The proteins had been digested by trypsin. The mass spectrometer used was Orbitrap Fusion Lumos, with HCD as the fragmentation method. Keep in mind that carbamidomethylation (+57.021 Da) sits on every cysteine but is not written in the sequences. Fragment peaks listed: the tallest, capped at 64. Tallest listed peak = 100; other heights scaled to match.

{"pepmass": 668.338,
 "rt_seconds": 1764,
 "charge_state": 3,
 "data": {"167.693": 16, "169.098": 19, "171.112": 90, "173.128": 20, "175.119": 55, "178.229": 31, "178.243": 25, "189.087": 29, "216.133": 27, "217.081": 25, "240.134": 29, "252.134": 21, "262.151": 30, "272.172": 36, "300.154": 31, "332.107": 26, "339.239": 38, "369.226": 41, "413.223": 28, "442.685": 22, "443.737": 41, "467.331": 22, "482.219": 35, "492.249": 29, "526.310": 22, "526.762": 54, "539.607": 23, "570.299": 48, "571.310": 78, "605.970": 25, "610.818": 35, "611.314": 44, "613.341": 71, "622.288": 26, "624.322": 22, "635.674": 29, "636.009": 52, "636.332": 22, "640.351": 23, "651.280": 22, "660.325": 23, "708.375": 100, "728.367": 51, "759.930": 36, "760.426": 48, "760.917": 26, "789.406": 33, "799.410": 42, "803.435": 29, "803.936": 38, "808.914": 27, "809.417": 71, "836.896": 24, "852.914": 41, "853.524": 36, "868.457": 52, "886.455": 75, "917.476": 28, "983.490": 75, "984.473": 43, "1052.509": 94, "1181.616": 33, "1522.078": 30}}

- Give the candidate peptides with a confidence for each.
  #1 GLESPLKKS[Phospho]PSADSIHTR: secure, 99%

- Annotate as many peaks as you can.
  171.11 b2, 175.12 y1, 300.15 b3, 339.24 int. PLK, 413.22 y3, 467.33 int. PLKK, 492.25 y9++, 526.31 y4, 526.76 y10-H3PO4++, 613.34 y5, 635.67 precursor-H3PO4+++, 636.01 precursor-H3PO4+++ isotope, 728.37 y6, 759.93 y14-H3PO4++, 760.43 y14-H3PO4++ isotope, 799.41 y7, 803.44 y15-H3PO4++, 803.94 y15-H3PO4++ isotope, 808.91 y14++, 853.52 b8, 983.49 y9, 1052.51 y10-H3PO4

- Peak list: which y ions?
  y1, y3, y4, y5, y6, y7, y9 and y14.

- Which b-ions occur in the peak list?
  b2, b3 and b8.

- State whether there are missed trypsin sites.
  missed=2; after K7 and K8.

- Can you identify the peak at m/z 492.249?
  m/z 492.249 corresponds to y9++, i.e. the last 9 residues (PSADSIHTR), charge 2+.